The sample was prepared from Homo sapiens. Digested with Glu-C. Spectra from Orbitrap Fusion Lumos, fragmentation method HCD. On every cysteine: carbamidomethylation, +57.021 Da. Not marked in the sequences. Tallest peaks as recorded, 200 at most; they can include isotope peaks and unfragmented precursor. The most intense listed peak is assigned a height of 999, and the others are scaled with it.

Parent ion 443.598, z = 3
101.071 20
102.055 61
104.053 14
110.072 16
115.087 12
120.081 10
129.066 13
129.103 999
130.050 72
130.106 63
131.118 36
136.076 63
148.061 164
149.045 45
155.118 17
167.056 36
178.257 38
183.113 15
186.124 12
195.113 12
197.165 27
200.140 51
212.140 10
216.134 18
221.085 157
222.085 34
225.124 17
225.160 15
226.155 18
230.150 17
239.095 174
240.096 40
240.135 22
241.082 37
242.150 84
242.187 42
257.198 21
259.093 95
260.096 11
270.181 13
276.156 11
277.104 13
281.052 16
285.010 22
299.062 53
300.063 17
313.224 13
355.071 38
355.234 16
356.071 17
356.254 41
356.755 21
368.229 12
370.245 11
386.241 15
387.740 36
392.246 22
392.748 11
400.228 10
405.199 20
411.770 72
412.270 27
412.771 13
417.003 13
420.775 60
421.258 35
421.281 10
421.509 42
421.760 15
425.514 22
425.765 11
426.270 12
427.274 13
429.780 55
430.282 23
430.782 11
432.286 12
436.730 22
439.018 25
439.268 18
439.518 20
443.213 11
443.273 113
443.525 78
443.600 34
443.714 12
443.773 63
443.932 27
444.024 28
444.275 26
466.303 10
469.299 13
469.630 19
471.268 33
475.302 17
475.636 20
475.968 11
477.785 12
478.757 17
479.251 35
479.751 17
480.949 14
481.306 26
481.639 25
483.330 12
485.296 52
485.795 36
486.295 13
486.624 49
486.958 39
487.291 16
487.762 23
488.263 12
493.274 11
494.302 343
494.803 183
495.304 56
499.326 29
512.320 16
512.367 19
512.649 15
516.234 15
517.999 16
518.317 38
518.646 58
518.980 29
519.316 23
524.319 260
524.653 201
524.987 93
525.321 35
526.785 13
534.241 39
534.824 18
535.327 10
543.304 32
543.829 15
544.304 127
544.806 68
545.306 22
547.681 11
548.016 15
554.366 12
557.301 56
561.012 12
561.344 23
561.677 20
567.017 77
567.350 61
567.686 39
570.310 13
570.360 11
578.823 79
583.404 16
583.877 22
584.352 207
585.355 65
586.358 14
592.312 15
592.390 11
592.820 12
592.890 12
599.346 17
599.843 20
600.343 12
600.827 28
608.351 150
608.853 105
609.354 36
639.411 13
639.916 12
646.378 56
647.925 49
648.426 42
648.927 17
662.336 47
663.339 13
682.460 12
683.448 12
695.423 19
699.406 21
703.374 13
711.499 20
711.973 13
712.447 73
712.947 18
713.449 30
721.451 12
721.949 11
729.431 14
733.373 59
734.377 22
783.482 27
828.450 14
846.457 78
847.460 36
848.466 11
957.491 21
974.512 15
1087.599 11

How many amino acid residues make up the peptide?
11 amino acid residues.

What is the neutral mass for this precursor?
1327.772 Da, calculated as (m/z − 1.00728) × 3.

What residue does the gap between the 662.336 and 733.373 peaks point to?
Spacing 71.037 -> alanine (A), residue mass 71.037.

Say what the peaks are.
- y1+, 148.061
- y2+, 277.104
- y4+, 534.241
- y5+, 662.336
- y6+, 733.373
- y7+, 846.457
- y8+, 974.512
- y8++, 487.762
- y9+, 1087.599
- y9++, 544.304
- y10++, 608.351
- b2+, 242.187
- b4+, 483.330
- y1-H2O+, 130.050
- y2-H2O+, 259.093
- y4-H2O+, 516.234
- y7-H2O+, 828.450
- y8-NH3+, 957.491
- y8-H2O++, 478.757
- y8-NH3++, 479.251
- y10-H2O++, 599.346
- y10-NH3++, 599.843
- b2-NH3+, 225.160
- b4-NH3+, 466.303
- parent+++, 443.600
- imm Q, 101.071
- imm E, 102.055
- y2-H2O+ 13C, 260.096
- parent+++ 13C, 443.932
- y8-NH3++ 13C, 479.751
- y8++ 13C, 488.263
- y9++ 13C, 544.806
- y9++ 13C2, 545.306
- y10-NH3++ 13C, 600.343
- y10++ 13C, 608.853
- y10++ 13C2, 609.354
- y5+ 13C, 663.339
- y6+ 13C, 734.377
- y7+ 13C, 847.460
- y7+ 13C2, 848.466

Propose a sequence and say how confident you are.
* LKLQLAKKEEE (99%)

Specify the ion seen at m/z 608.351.
Assignment for m/z 608.351: y10++, i.e. the last 10 residues (KLQLAKKEEE), charge 2+.

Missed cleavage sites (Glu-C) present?
2 in total, after E9 and E10.

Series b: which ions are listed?
b2 and b4.

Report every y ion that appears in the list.
y1, y2, y4, y5, y6, y7, y8, y9 and y10.